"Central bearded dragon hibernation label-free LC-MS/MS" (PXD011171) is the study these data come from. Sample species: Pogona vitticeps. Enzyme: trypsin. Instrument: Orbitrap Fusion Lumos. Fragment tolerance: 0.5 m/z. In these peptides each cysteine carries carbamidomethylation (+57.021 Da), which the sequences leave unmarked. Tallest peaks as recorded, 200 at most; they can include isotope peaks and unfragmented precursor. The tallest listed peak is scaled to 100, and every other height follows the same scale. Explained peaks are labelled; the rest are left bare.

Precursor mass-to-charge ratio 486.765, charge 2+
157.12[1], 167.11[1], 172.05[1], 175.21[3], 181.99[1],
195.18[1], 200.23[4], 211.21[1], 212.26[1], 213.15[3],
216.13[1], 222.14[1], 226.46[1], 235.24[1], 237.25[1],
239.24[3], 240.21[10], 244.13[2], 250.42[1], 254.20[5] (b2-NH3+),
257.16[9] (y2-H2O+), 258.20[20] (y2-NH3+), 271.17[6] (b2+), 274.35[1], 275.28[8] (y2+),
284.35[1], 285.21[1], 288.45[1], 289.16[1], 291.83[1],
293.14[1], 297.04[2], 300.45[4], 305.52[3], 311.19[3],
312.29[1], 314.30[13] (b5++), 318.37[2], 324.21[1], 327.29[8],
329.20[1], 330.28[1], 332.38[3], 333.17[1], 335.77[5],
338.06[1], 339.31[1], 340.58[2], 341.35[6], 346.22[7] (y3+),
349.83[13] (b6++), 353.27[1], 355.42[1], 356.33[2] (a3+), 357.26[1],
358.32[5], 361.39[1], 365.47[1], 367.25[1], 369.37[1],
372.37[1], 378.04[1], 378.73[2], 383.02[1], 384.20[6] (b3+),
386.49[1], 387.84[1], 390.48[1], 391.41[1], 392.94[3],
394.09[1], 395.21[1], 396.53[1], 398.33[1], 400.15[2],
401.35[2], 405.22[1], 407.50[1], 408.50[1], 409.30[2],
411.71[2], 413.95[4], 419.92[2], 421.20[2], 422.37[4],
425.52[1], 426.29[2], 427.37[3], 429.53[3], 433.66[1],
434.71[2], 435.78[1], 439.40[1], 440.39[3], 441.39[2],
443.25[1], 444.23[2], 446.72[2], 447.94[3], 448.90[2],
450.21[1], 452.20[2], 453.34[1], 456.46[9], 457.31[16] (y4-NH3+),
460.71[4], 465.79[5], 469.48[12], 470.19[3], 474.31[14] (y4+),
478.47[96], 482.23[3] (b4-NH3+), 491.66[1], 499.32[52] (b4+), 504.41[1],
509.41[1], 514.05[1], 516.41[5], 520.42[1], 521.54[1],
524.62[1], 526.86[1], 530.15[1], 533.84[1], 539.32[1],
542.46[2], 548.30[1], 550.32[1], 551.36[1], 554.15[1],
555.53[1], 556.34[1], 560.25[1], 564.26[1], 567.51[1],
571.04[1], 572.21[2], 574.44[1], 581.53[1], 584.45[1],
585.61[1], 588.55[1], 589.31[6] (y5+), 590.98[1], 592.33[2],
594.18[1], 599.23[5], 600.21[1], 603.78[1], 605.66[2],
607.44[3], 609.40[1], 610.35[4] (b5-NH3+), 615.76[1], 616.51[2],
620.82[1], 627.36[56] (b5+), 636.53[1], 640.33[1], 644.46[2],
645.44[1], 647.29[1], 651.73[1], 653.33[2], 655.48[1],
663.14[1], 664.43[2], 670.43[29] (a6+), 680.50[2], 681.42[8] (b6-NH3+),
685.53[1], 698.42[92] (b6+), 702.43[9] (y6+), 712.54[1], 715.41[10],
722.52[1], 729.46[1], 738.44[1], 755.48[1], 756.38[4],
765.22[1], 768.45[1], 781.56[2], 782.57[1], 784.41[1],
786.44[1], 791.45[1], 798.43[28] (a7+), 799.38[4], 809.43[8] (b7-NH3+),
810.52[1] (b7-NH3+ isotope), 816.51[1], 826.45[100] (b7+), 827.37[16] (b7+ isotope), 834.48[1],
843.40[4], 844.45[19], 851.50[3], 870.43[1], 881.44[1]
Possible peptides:
  NRIDQAQK (99%)
Modifications: none | Calculated mass: 971.5148 Da | Cleavages seen: 6 of 7 | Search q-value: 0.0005 | Organism: Pogona vitticeps | Residues whose order the peaks leave open: N1-R2